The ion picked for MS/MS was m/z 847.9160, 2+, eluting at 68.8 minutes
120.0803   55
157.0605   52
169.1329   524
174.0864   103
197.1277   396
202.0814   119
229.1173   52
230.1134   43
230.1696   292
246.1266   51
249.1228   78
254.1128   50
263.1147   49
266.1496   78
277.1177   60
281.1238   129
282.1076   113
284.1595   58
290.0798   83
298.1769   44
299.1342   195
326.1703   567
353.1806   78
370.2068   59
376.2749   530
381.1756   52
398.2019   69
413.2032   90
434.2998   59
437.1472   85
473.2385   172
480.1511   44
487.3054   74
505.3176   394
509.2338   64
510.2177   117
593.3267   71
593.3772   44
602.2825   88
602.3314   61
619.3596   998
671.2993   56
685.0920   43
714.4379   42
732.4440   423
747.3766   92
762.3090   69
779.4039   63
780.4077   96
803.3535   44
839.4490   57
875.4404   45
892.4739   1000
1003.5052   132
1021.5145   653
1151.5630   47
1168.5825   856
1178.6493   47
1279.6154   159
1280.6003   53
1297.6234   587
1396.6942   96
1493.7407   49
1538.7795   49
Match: NSPVEFEC[Carbamidomethyl]INEK[TMT6plex] (almost certain)
Mods: carbamidomethylation on C8 and a TMT 6/10/11-plex tag on K12 | Theoretical neutral mass: 1693.8184 Da | Cleavages seen: 10 of 11 | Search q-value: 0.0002 | Protein: C2 domain-containing protein (CPNE3, A0ABI7XRD3) | Organism: Felis catus | Precursor neutral mass: 1693.817 Da | Stretches of unproven order: N1-S2
Peak assignments: 892.47 -> y5; 619.36 -> y3; 1168.58 -> y7; 1021.51 -> y6; 1297.62 -> y8; 326.17 -> PVE internal; 376.27 -> y1; 169.13 -> PV-CO internal; 732.44 -> y4; 197.13 -> PV internal; 505.32 -> y2; 230.17 -> cleaved tag; 299.13 -> b3; 473.24 -> PVEF internal; 1279.62 -> y8-H2O; 1003.51 -> y6-H2O; 281.12 -> b3-H2O; 202.08 -> b2; 510.22 -> b5-NH3; 282.11 -> b3-NH3; 174.09 -> a2; 1396.69 -> y9; 747.38 -> y10++; 413.20 -> SPVE internal; 602.28 -> PVEFE internal; 437.15 -> FEC[Carbamidomethyl] internal; 290.08 -> EC[Carbamidomethyl] internal; 249.12 -> EF-CO internal; 266.15 -> SPV-H2O internal; 487.31 -> y2-H2O; 762.31 -> PVEFEC[Carbamidomethyl] internal; 398.20 -> b4; 509.23 -> b5-H2O; 602.33 -> y3-NH3; 277.12 -> EF internal; 370.21 -> a4; 284.16 -> SPV internal; 120.08 -> imm F; 1280.60 -> y8-NH3; 229.12 -> VE internal; 381.18 -> b4-NH3; 1493.74 -> y10; 1151.56 -> y7-NH3; 875.44 -> y5-NH3; 803.35 -> b7; 714.44 -> y4-H2O

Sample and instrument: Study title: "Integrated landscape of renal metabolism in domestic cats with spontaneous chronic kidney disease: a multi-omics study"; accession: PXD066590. Sample species: Felis catus. Experimental condition: material: kidney cortex. The digesting enzyme was trypsin. The mass spectrometer was Orbitrap Fusion Lumos.